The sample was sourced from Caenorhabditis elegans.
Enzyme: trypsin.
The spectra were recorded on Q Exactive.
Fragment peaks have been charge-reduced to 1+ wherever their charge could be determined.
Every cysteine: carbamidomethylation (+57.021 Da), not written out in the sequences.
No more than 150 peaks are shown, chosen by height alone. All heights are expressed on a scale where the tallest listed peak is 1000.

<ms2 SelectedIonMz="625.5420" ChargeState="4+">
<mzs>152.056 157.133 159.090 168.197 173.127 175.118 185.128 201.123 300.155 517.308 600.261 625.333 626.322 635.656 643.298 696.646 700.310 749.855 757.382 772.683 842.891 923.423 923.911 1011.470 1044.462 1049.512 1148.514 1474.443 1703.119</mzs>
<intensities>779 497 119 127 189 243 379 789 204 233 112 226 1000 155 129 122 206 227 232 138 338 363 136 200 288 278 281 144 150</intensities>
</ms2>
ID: IADLGNACWVNHHYTDDIQTR (0.99)
PTMs: only the fixed ones
Formula: C107H159N33O35S
Precursor mass error: -0.3 ppm
Explained intensity: 31%
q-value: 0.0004
Protein match: Serine/threonine-protein kinase spk-1 (spk-1, Q03563)
Location: 746-766
Ion assignments: 157.133 [a2], 159.090 [imm W], 175.118 [y1], 185.128 [b2], 300.155 [b3], 517.308 [y4], 643.298 [y10^2+], 749.855 [y12^2+], 842.891 [y13^2+], 1011.470 [y8]